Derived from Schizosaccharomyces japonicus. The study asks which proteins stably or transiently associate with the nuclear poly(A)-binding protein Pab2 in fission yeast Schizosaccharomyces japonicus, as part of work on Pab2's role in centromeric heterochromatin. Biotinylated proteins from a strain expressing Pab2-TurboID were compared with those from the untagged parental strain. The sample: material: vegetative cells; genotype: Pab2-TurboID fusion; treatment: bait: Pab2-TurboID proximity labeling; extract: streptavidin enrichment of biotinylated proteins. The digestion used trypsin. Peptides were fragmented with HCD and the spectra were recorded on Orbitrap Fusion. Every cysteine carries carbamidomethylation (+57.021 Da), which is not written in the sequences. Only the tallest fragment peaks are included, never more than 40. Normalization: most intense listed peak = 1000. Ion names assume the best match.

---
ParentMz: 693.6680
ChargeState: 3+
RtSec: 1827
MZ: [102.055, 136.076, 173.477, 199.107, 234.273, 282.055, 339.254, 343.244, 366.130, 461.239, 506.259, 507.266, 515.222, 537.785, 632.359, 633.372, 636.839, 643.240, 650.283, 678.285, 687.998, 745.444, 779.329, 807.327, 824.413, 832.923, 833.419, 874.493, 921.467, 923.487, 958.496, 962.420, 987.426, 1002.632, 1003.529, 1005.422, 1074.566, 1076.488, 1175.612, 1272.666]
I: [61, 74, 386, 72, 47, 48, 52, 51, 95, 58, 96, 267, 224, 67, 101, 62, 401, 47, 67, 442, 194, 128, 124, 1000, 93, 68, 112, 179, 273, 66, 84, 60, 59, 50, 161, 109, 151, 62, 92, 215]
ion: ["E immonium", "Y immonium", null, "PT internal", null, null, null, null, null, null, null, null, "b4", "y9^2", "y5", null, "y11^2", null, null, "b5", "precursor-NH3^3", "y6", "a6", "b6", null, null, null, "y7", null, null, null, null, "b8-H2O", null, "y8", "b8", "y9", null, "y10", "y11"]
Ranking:
  RDENYEPTAEELEEVKK (99%)
Formula: C88H139N23O35 | Calculated mass: 2077.9804 Da | Precursor mass error: +0.9 ppm | Explained intensity: 64% | Protein match: Nucleolar protein 16 (nop16, B6JXZ4) | Taxon: Schizosaccharomyces japonicus | Neutral mass: 2077.982 Da | Residues whose order the peaks leave open: R1-N4, E13-K17